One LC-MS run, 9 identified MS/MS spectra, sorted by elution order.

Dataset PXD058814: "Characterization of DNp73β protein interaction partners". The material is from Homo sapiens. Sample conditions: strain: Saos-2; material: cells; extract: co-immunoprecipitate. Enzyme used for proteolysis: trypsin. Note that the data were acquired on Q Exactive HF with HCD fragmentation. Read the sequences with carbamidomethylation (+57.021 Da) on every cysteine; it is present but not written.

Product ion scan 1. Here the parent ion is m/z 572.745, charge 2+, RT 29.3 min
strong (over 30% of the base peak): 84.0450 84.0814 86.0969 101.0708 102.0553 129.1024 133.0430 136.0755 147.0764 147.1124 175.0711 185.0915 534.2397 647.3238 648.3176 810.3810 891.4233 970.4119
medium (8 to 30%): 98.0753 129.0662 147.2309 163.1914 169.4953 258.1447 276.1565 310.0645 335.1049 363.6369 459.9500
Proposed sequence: SSCYLEEEK
How sure: 0.99
Modifications: only the fixed ones
Organism: Homo sapiens
Measured neutral mass: 1143.475 Da
Annotation:
129.1024  y1-H2O
136.0755  imm Y
84.0814  imm K-NH3
810.3810  y6
147.0764  a2
86.0969  imm L/I
133.0430  imm C(cam)
147.1124  y1
175.0711  b2
970.4119  y7
102.0553  imm E
534.2397  y4
84.0450  imm E-H2O
647.3238  y5
258.1447  y2-H2O
276.1565  y2
335.1049  b3

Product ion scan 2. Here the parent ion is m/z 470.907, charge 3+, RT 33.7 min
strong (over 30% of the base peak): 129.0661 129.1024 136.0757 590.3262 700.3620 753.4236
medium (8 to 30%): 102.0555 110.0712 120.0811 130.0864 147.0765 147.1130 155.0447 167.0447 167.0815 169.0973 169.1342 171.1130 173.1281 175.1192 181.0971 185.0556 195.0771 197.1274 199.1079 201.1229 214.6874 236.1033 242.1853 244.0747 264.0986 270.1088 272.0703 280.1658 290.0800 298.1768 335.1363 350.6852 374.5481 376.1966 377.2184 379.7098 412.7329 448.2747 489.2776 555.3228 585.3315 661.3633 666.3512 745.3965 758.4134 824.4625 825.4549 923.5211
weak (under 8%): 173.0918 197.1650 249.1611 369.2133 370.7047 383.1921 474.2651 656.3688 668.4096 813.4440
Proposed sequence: ECPTVAPAHSLTK
How sure: 0.99
Modifications: only the fixed ones
Organism: Homo sapiens
Measured neutral mass: 1409.699 Da
Annotation:
129.1024  y1-H2O
753.4236  y7
824.4625  y8
102.0555  a1
147.1130  y1
377.2184  y7^2
923.5211  y9
272.0703  b2-H2O
130.0864  y1-NH3
374.5481  y11^3
110.0712  imm H
412.7329  y8^2
448.2747  y4
290.0800  b2
585.3315  y5
656.3688  y6

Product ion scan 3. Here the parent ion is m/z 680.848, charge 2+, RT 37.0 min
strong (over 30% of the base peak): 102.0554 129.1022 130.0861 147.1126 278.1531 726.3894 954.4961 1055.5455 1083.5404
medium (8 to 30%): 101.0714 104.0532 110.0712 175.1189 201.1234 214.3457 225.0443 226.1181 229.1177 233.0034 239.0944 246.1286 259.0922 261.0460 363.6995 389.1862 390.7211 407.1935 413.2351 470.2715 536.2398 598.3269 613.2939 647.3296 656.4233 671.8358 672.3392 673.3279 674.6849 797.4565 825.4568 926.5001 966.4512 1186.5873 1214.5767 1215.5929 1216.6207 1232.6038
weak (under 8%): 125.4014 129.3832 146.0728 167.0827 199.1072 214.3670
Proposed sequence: RALEQQVEEMK
How sure: 0.99
Modifications: none
Organism: Homo sapiens
Measured neutral mass: 1359.681 Da
Annotation:
1083.5404  b9
147.1126  y1
278.1531  y2
129.1022  y1-H2O
954.4961  b8
726.3894  b6
130.0861  y1-NH3
1055.5455  a9
102.0554  imm E
104.0532  imm M
825.4568  b7
1214.5767  b10
201.1234  internal VE-CO
672.3392  prec-NH3^2
389.1862  y3-H2O
1186.5873  y10-H2O
470.2715  b4
797.4565  a7
536.2398  y4
363.6995  b6^2
926.5001  a8
598.3269  b5
413.2351  b7^2
671.8358  prec-H2O^2
101.0714  imm Q
259.0922  internal EE
407.1935  y3
229.1177  internal VE

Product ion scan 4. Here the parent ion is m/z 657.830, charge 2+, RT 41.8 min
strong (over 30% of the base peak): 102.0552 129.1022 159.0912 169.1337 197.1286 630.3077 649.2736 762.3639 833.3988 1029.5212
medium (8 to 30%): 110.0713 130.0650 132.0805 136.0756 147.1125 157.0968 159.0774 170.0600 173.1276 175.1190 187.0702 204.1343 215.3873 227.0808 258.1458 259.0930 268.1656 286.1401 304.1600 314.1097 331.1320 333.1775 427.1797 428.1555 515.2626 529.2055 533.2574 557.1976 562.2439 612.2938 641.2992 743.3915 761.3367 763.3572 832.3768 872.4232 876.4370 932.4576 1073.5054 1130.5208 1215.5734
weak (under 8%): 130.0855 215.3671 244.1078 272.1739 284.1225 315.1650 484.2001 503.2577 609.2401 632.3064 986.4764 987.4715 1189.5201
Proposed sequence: VGEPVALSEEER
How sure: 0.99
Modifications: none
Organism: Homo sapiens
Measured neutral mass: 1313.645 Da
Annotation:
833.3988  y7
1029.5212  y9
762.3639  y6
102.0552  imm E
649.2736  y5
129.1022  a2
157.0968  b2
515.2626  y9^2
932.4576  y8
268.1656  internal PVA
175.1190  y1
304.1600  y2
286.1401  b3
258.1458  a3
562.2439  y4
1215.5734  y11
284.1225  internal GEP

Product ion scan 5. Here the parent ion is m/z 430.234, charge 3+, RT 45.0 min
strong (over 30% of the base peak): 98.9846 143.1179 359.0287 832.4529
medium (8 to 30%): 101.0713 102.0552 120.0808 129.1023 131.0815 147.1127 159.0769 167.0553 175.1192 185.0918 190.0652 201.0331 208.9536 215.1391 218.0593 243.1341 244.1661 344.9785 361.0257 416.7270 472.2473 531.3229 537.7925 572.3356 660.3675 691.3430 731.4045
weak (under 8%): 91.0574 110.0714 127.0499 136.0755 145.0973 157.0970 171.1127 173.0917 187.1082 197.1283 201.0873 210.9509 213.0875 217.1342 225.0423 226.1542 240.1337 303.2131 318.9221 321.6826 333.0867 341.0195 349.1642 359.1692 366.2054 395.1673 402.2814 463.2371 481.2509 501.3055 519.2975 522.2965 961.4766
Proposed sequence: SASPFNLAEKPK
How sure: 0.90
Modifications: none
Organism: Homo sapiens
Measured neutral mass: 1287.680 Da
Annotation:
129.1023  y1-H2O
131.0815  a2
159.0769  b2
244.1661  y2
102.0552  imm E
147.1127  y1
120.0808  imm F
572.3356  y5
522.2965  y9^2
226.1542  y2-H2O
501.3055  y4

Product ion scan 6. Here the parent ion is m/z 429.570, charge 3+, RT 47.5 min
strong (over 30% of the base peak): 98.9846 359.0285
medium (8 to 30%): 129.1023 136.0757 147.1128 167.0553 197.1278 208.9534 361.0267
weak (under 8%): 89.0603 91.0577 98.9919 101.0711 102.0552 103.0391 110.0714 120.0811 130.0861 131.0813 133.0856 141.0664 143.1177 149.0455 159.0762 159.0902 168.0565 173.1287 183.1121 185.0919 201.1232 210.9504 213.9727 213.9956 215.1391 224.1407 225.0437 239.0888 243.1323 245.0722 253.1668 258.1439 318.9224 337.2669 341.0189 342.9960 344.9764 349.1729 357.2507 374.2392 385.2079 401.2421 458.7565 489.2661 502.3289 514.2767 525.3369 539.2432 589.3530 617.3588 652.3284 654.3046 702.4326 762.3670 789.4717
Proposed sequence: QLEDALKDVQK
How sure: 0.90
Modifications: none
Organism: Homo sapiens
Measured neutral mass: 1285.688 Da
Annotation:
129.1023  y1-H2O
147.1128  y1
130.0861  y1-NH3
102.0552  imm E
617.3588  y5
101.0711  a1
401.2421  y7^2
258.1439  y2-NH3
539.2432  b5-H2O
489.2661  y4
514.2767  y9-H2O^2
458.7565  y8^2
224.1407  b2-H2O
374.2392  y3
652.3284  b6-H2O

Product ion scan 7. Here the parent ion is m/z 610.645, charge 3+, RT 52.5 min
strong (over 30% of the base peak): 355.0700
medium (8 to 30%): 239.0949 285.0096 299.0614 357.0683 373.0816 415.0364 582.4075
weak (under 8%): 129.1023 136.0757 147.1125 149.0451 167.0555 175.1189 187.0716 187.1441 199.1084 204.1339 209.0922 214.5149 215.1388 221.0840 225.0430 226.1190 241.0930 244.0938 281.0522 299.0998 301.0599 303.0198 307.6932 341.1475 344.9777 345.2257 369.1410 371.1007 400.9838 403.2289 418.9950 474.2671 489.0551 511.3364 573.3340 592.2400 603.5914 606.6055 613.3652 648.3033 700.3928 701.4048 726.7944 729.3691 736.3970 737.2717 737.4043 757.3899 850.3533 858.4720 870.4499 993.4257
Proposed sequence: TLLTGDGGGEATGSPLAQGK
How sure: 0.90
Modifications: none
Organism: Homo sapiens
Measured neutral mass: 1828.913 Da
Annotation:
187.1441  a2
215.1388  b2
129.1023  y1-H2O
613.3652  y6
858.4720  y9
403.2289  y4
204.1339  y2
147.1125  y1
700.3928  y7

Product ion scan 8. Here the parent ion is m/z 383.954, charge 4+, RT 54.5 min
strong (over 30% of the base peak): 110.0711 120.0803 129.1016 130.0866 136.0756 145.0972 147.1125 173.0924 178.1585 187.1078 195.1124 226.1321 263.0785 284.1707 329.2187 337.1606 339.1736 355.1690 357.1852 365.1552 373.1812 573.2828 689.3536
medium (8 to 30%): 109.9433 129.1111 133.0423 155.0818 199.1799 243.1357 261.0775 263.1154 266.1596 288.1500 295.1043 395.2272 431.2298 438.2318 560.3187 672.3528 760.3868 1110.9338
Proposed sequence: KSLEDVTAEYIHK
How sure: 0.99
Modifications: none
Organism: Homo sapiens
Measured neutral mass: 1531.787 Da
Annotation:
129.1016  y1-H2O
110.0711  imm H
573.2828  b5
689.3536  y5
284.1707  y2
147.1125  y1
329.2187  b3
130.0866  y1-NH3
136.0756  imm Y
760.3868  y6
266.1596  y2-H2O
560.3187  y4
431.2298  y7^2
672.3528  b6

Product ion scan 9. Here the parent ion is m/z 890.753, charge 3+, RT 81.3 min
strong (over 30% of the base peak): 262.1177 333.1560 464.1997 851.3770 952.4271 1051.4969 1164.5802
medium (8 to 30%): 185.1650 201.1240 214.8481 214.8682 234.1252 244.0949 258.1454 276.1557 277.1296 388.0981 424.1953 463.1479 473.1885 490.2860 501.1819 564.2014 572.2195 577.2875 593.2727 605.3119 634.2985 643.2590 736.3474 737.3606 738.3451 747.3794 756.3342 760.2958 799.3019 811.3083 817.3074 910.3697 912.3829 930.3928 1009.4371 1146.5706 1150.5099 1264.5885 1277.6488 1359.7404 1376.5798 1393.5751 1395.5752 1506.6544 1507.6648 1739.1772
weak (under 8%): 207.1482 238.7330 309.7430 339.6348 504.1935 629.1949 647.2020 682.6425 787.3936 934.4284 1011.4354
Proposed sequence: NFAMIGLGCGEGGEIIVTDMDTIEK
How sure: 0.99
Modifications: only the fixed ones
Organism: Homo sapiens
Measured neutral mass: 2669.237 Da
Annotation:
1051.4969  y9
952.4271  y8
333.1560  b3
1164.5802  y10
262.1177  b2
464.1997  b4
851.3770  y7
736.3474  y6
1393.5751  b14
490.2860  y4
276.1557  y2
234.1252  a2
1507.6648  b15+i
605.3119  y5
258.1454  y2-H2O
1277.6488  y11
577.2875  b5
747.3794  b7
1146.5706  y10-H2O
634.2985  b6
201.1240  internal VT
1150.5099  b11
1376.5798  b14-NH3
1506.6544  b15
463.1479  internal TDMD
934.4284  y8-H2O
787.3936  b8-NH3